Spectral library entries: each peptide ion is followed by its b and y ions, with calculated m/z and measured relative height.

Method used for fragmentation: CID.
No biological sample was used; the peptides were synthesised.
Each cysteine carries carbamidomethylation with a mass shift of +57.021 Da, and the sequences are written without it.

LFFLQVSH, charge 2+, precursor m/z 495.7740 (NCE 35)
- 730.388 (rel. int. 100) (y(6))
- 261.160 (rel. int. 31) (b(2))
- 408.228 (rel. int. 20) (b(3))
- 470.236 (rel. int. 17) (y(4))
- 583.320 (rel. int. 16) (y(5))
- 365.698 (rel. int. 12) (y(6)++)
- 439.232 (rel. int. 9) (y(7)++)
- 342.177 (rel. int. 6) (y(3))
- 521.312 (rel. int. 6) (b(4))
- 649.371 (rel. int. 5) (b(5))
- 877.457 (rel. int. 4) (y(7))
- 243.109 (rel. int. 3) (y(2))
- 748.439 (rel. int. 3) (b(6))
- 835.471 (rel. int. 2) (b(7))

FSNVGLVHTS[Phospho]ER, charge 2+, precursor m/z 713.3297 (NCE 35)
- 618.325 (rel. int. 100) (b(6))
- 978.440 (rel. int. 70) (y(8))
- 808.335 (rel. int. 42) (y(6))
- 854.452 (rel. int. 42) (b(8))
- 596.280 (rel. int. 35) (y(10)++)
- 448.219 (rel. int. 24) (b(4))
- 304.162 (rel. int. 23) (y(2))
- 349.151 (rel. int. 16) (b(3))
- 572.208 (rel. int. 16) (y(4))
- 921.419 (rel. int. 16) (y(7))
- 955.500 (rel. int. 14) (b(9))
- 471.160 (rel. int. 12) (y(3))
- 639.796 (rel. int. 11) (y(11)++)
- 539.258 (rel. int. 9) (y(9)++)
- 1077.509 (rel. int. 9) (y(9))
- 1122.498 (rel. int. 7) (b(10))
- 1251.541 (rel. int. 7) (b(11))
- 717.393 (rel. int. 6) (b(7))
- 404.671 (rel. int. 5) (y(6)++)
- 505.241 (rel. int. 4) (b(5))
- 235.108 (rel. int. 3) (b(2))
- 489.724 (rel. int. 3) (y(8)++)
- 561.753 (rel. int. 2) (b(10)++)
- 1278.584 (rel. int. 2) (y(11))
- 461.213 (rel. int. 1) (y(7)++)
- 478.253 (rel. int. 1) (b(9)++)
- 626.274 (rel. int. 1) (b(11)++)

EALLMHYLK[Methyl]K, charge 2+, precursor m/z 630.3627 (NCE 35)
- 833.470 (rel. int. 100) (y(6))
- 702.430 (rel. int. 86) (y(5))
- 557.310 (rel. int. 72) (b(9)++)
- 565.371 (rel. int. 68) (y(4))
- 530.323 (rel. int. 61) (y(8)++)
- 565.841 (rel. int. 54) (y(9)++)
- 971.502 (rel. int. 42) (b(8))
- 946.554 (rel. int. 41) (y(7))
- 314.171 (rel. int. 28) (b(3))
- 473.781 (rel. int. 28) (y(7)++)
- 1113.613 (rel. int. 26) (b(9))
- 695.354 (rel. int. 15) (b(6))
- 858.418 (rel. int. 15) (b(7))
- 289.223 (rel. int. 13) (y(2))
- 201.087 (rel. int. 12) (b(2))
- 402.307 (rel. int. 12) (y(3))
- 417.239 (rel. int. 12) (y(6)++)
- 427.255 (rel. int. 10) (b(4))
- 1059.638 (rel. int. 7) (y(8))
- 351.719 (rel. int. 6) (y(5)++)
- 1130.675 (rel. int. 1) (y(9))

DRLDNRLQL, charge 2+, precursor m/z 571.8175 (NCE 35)
- 514.304 (rel. int. 100) (y(8)++)
- 643.389 (rel. int. 46) (y(5))
- 500.246 (rel. int. 42) (b(4))
- 506.270 (rel. int. 15) (b(8)++)
- 385.219 (rel. int. 11) (b(3))
- 883.474 (rel. int. 7) (b(7))
- 871.500 (rel. int. 6) (y(7))
- 442.241 (rel. int. 4) (b(7)++)
- 758.416 (rel. int. 4) (y(6))
- 272.135 (rel. int. 2) (b(2))
- 529.346 (rel. int. 2) (y(4))
- 260.160 (rel. int. 1) (y(2))

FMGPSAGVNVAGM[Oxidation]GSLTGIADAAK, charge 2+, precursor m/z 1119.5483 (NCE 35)
- 980.494 (rel. int. 100) (y(22)++)
- 1278.636 (rel. int. 89) (y(14))
- 1207.599 (rel. int. 77) (y(13))
- 1491.747 (rel. int. 73) (y(16))
- 1647.837 (rel. int. 55) (y(18))
- 951.983 (rel. int. 38) (y(21)++)
- 1003.542 (rel. int. 35) (y(11))
- 960.461 (rel. int. 30) (b(10))
- 1031.498 (rel. int. 27) (b(11))
- 1377.704 (rel. int. 26) (y(15))
- 475.251 (rel. int. 22) (y(5))
- 645.357 (rel. int. 22) (y(7))
- 746.404 (rel. int. 20) (y(8))
- 1763.845 (rel. int. 18) (b(19))
- 747.349 (rel. int. 17) (b(8))
- 859.488 (rel. int. 16) (y(9))
- 1718.874 (rel. int. 16) (y(19))
- 946.520 (rel. int. 15) (y(10))
- 1492.692 (rel. int. 14) (b(16))
- 1150.577 (rel. int. 13) (y(12))
- 1949.910 (rel. int. 13) (b(21))
- 1235.555 (rel. int. 12) (b(13))
- 1593.740 (rel. int. 12) (b(17))
- 591.260 (rel. int. 10) (b(6))
- 1088.519 (rel. int. 10) (b(12))
- 1590.816 (rel. int. 10) (y(17))
- 1834.883 (rel. int. 10) (b(20))
- 404.214 (rel. int. 7) (y(4))
- 861.392 (rel. int. 7) (b(9))
- 1046.014 (rel. int. 7) (y(23)++)
- 1292.576 (rel. int. 5) (b(14))
- 1379.608 (rel. int. 5) (b(15))
- 1650.761 (rel. int. 5) (b(18))
- 648.281 (rel. int. 4) (b(7))
- 575.792 (rel. int. 3) (y(12)++)
- 588.335 (rel. int. 3) (y(6))
- 824.422 (rel. int. 3) (y(18)++)
- 520.222 (rel. int. 2) (b(5))
- 903.457 (rel. int. 2) (y(20)++)
- 1959.980 (rel. int. 2) (y(22))